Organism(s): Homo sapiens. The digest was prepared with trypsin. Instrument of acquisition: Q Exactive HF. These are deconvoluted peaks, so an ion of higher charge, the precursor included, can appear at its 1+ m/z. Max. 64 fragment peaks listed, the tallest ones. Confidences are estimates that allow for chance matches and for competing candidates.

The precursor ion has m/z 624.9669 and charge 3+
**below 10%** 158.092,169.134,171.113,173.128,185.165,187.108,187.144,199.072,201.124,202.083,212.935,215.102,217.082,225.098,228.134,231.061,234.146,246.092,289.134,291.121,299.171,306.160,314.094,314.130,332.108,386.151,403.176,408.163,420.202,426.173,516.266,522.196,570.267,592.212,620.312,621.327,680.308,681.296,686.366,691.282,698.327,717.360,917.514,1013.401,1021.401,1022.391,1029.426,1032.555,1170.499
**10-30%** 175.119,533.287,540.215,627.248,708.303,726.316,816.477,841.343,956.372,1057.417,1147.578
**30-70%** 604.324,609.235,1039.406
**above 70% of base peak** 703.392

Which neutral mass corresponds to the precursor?
The m/z less the proton mass (1.00728), all multiplied by 3, is 1871.879 Da.

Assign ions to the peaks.
- y(1), 175.119
- y(2), 306.160
- y(3), 420.202
- y(4), 533.287
- y(5), 604.324
- y(6), 703.392
- y(7), 816.477
- y(9), 1032.555
- y(10), 1147.578
- b(2), 225.098
- b(4), 426.173
- b(5), 540.215
- b(6), 627.248
- b(6)(2+), 314.130
- b(7), 726.316
- b(8), 841.343
- b(9), 956.372
- b(10), 1057.417
- b(11), 1170.499
- y(1)-17, 158.092
- y(2)-17, 289.134
- y(3)-17, 403.176
- y(6)-17, 686.366
- b(4)-18, 408.163
- b(6)-18, 609.235
- b(7)-18, 708.303
- b(10)-18, 1039.406
- a(10), 1029.426
- internal VA, 171.113
- internal SV, 187.108
- internal DT-18, 199.072
- internal SN, 202.083
- internal VD, 215.102
- internal DT, 217.082
- internal LN, 228.134
- internal DD, 231.061
- internal NM, 246.092
- internal ALN, 299.171
- internal DDT, 332.108

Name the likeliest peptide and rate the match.
HSNSNSVDDTIVALNMR
P(correct): 0.99